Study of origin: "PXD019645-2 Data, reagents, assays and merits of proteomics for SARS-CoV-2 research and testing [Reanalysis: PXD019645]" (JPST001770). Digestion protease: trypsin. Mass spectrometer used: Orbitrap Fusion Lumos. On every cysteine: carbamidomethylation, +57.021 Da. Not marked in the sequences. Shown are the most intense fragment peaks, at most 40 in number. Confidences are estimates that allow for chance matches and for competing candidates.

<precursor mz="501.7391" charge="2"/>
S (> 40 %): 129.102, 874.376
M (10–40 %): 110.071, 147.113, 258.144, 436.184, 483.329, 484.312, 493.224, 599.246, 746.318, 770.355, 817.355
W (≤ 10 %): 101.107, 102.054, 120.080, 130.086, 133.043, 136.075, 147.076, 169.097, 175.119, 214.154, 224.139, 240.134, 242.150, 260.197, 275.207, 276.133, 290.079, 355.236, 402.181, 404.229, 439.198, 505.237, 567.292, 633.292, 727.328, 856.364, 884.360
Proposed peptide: KGAFYCEK
Est. probability: 0.99
Mods: only the fixed ones; Formula: C45H67N11O13S; Share of listed intensity explained: 75%; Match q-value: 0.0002; Precursor neutral mass: 1001.464 Da; Stretches of unproven order: none
Fragment ions: 101.107 (a1), 102.054 (imm E), 120.080 (imm F), 129.102 (y1-H2O), 130.086 (y1-NH3), 133.043 (imm C(cam)), 136.075 (imm Y), 147.113 (y1), 169.097 (b2-NH3), 240.134 (b3-NH3), 258.144 (y2-H2O), 276.133 (int GAF), 290.079 (int CE), 404.229 (b4), 436.184 (y3), 439.198 (int GAFY), 493.224 (prec-NH3++), 567.292 (b5), 599.246 (y4), 727.328 (b6), 746.318 (y5), 817.355 (y6), 856.364 (b7), 874.376 (y7)